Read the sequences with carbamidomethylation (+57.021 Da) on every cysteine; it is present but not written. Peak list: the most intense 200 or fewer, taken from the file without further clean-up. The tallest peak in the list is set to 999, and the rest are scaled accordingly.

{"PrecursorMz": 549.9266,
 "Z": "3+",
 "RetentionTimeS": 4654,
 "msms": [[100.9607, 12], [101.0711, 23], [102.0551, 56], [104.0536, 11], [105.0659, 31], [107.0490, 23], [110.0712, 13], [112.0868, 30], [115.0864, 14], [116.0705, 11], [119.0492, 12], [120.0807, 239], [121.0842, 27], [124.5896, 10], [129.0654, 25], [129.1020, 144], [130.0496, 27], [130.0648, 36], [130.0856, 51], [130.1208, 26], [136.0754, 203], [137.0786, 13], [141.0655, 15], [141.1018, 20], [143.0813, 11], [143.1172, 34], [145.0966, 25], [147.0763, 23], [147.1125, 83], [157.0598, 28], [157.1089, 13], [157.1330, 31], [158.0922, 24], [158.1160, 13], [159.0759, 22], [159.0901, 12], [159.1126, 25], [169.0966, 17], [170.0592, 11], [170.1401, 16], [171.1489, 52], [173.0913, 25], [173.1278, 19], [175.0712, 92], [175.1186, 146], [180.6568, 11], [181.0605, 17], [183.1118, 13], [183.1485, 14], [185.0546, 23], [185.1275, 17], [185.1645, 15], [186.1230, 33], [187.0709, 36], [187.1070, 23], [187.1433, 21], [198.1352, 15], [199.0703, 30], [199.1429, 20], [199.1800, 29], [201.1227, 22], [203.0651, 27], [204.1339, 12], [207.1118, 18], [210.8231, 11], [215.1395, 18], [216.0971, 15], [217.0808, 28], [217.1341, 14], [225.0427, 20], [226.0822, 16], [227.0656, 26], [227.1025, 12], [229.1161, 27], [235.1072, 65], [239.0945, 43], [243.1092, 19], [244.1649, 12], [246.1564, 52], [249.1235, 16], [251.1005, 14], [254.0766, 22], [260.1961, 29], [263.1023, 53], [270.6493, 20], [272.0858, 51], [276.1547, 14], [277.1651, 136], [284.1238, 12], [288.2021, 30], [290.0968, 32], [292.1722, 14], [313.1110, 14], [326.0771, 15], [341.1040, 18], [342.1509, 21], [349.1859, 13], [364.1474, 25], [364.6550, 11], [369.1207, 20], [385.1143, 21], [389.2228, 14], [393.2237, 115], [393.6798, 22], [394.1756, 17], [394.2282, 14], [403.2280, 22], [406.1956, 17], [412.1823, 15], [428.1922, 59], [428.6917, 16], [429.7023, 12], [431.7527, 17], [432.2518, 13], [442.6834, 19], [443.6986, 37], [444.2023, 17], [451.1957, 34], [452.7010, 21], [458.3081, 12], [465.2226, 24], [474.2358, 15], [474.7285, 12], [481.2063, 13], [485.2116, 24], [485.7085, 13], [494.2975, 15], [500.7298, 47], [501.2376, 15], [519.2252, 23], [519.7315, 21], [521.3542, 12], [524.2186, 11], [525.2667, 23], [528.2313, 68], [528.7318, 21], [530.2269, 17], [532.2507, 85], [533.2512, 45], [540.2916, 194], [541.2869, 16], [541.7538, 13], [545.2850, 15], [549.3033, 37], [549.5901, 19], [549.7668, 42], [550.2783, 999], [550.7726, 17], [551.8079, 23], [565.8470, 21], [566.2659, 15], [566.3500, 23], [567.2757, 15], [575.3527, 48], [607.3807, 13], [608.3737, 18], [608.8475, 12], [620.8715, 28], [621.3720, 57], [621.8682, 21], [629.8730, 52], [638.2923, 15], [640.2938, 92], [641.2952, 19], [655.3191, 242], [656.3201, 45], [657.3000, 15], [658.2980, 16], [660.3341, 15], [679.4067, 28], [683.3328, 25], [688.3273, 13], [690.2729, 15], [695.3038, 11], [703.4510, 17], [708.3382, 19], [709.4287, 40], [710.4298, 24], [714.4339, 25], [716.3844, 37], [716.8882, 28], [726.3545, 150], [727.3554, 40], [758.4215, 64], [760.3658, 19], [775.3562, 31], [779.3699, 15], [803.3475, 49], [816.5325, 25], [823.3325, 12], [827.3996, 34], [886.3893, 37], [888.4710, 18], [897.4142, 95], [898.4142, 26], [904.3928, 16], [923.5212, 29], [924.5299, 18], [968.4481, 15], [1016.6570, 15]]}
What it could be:
1. EDGKIDYTADFFAR (99%)
PTMs: none
Molecular formula: C74H106N18O25
Monoisotopic mass: 1646.7577 Da
Precursor error: +0.2 ppm
Cleavages seen: 8 of 13
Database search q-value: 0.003
Order not fixed by the main ion series: E1-D6
Fragment matches: a1 = 102.0551; imm(R-NH3) = 112.0868; imm(F) = 120.0807; imm(F) isotope = 121.0842; imm(Y) = 136.0754; imm(Y) isotope = 137.0786; y1-H2O = 157.1089; y1-NH3 = 158.0922; y1 = 175.1186; a2 = 217.0808; b2-H2O = 227.0656; y2 = 246.1564; y4++ = 270.6493; y3 = 393.2237; y3 isotope = 394.2282; b4-H2O = 412.1823; b8-H2O++ = 452.7010; int ADFF = 481.2063; b5-H2O = 525.2667; y4 = 540.2916; y5-NH3 = 638.2923; b6-H2O = 640.2938; b6-H2O isotope = 641.2952; y5 = 655.3191; y5 isotope = 656.3201; b6 = 658.2980; y6-H2O = 708.3382; y6 = 726.3545; y6 isotope = 727.3554; b7-H2O = 803.3475; y7 = 827.3996

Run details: Sampled organism(s): Marchantia polymorpha. Recorded for this sample: run type: fraction series; material: thallus with rhizoids; pooled conditions: Tak-1, Tak-2, Mpfer-1, Mpmri-1; extract: strong cation exchange fractionation; fraction: SCX fraction 7. The proteins had been digested by trypsin. Note that the data were acquired on Q Exactive Plus with HCD fragmentation.